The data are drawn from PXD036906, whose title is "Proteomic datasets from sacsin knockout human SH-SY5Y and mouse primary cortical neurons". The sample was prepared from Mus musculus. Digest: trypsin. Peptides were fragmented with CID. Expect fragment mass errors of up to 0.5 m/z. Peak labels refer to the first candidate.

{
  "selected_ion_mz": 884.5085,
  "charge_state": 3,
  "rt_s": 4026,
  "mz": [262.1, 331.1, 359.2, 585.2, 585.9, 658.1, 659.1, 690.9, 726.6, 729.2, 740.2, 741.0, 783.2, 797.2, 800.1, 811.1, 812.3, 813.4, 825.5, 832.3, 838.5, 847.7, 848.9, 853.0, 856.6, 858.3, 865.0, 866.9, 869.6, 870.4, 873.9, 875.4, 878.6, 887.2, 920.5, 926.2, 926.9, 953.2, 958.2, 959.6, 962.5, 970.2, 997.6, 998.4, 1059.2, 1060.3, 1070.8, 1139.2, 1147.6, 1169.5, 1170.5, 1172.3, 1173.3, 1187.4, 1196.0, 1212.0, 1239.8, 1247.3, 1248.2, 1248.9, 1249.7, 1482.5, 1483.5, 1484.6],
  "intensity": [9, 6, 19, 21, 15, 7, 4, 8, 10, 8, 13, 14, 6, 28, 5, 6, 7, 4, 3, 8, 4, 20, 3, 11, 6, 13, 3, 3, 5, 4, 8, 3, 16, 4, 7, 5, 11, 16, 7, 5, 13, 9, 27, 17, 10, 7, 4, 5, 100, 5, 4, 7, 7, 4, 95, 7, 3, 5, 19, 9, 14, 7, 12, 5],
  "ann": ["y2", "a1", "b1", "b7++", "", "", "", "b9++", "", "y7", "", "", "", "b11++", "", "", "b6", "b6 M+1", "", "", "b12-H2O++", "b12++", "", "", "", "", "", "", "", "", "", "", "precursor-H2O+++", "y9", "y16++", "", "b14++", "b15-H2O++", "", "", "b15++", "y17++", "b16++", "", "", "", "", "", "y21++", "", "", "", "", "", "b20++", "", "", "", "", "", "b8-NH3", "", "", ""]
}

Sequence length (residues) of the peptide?
It contains 22 residues.

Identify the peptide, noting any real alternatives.
[TMT6plex]-EPGSIVK[TMT6plex]PNVLTASAAPLADSR
ID confidence: near certain

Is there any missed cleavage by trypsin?
The peptide contains none.

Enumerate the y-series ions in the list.
y2, y7, y9, y16, y17 and y21.